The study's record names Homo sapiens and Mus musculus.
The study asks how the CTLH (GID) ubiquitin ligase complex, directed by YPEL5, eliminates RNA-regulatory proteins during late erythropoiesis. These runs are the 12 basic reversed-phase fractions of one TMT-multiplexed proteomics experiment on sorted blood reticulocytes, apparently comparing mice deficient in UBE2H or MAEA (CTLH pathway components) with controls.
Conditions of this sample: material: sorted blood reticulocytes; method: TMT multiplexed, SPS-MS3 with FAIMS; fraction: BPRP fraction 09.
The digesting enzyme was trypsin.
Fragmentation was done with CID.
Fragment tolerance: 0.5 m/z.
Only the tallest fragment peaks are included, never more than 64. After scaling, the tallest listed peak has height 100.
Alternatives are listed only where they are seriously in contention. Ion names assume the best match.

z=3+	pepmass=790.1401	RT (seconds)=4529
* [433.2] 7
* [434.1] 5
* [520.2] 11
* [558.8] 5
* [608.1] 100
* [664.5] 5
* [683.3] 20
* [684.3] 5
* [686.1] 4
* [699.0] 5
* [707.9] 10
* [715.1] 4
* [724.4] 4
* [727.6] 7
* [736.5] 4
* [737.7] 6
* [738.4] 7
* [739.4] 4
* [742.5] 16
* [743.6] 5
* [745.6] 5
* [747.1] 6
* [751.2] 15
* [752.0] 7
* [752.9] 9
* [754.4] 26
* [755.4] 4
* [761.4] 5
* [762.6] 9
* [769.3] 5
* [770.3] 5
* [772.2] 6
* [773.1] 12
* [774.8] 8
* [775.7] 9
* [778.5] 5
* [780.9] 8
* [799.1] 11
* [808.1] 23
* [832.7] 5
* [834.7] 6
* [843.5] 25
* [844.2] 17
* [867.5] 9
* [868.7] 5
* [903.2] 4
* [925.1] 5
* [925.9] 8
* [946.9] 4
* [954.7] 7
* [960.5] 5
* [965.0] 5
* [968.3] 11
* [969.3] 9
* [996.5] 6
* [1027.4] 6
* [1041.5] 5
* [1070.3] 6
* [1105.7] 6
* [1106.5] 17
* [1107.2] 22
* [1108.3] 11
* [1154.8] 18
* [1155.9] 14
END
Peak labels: y2 at 433.2; y3 at 520.2; b7++ at 608.1; b8++ at 664.5; y4 at 683.3; y4 isotope at 684.3; b9++ at 707.9; y5-H2O at 736.5; b10-H2O++ at 742.5; y5 at 754.4; y5 isotope at 755.4; b11-H2O++ at 799.1; b11++ at 808.1; b12++ at 843.5; y6 at 867.5; y6 isotope at 868.7; b13++ at 925.1; y8 at 1041.5; y9 at 1154.8; y9 isotope at 1155.9
Sequences that fit: {"[+229.1629]-ALNTK[+229.1629]LDLSSLAYSGK[+229.1629]": 0.99}
Modified residues: a TMT 6/10/11-plex tag on the N-terminus, a TMT 6/10/11-plex tag on K5 and a TMT 6/10/11-plex tag on K16
Calculated monoisotopic mass: 2367.3982 Da
Precursor mass error: +0.1 ppm
Backbone bonds with an ion: 8 of 15
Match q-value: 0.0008
From protein: Frataxin, mitochondrial (Fxn, O35943)
Protein positions: 190-205
Organism: Mus musculus